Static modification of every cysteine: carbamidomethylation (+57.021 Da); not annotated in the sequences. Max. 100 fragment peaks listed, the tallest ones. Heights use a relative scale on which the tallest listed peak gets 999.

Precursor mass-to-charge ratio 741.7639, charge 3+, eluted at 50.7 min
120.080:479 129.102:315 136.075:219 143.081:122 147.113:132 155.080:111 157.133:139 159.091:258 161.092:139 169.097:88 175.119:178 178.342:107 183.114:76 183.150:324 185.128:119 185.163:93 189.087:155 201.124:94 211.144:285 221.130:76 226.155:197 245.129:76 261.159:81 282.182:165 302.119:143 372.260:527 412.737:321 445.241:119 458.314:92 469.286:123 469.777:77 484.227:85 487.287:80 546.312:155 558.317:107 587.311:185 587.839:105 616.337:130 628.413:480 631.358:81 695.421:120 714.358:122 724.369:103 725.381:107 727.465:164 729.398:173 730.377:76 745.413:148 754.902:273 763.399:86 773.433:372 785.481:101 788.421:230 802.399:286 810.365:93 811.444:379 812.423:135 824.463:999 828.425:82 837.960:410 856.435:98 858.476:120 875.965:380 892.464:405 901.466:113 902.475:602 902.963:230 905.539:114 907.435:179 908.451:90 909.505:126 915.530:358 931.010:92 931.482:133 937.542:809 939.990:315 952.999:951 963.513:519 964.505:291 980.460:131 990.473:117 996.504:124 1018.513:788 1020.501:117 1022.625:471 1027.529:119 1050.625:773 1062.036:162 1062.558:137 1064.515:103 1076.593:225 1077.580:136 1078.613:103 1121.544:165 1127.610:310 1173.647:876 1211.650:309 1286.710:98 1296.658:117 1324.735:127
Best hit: TLRPLNELLPLAYIEDPKK (prob. 0.99)
Elemental formula: C103H171N25O29
Error: +1.1 ppm
From protein: Murinoglobulin-2 (Mug2, P28666)
Organism: Mus musculus
Fragment annotation: 129.102 (y1-H2O), 136.075 (immonium Y), 147.113 (y1), 282.182 (b5-H2O++), 372.260 (y3), 412.737 (b7++), 445.241 (PLAY internal), 469.286 (b8++), 487.287 (y4), 616.337 (y5), 695.421 (b6), 824.463 (b7), 892.464 (y7), 937.542 (b8), 963.513 (y8), 1050.625 (b9), 1076.593 (y9), 1173.647 (y10), 1286.710 (y11)

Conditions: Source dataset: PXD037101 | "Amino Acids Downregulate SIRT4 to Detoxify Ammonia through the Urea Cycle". Taxon: Mus musculus. Digestion was done with trypsin. Precursors were fragmented using HCD; instrument: Orbitrap Fusion Lumos.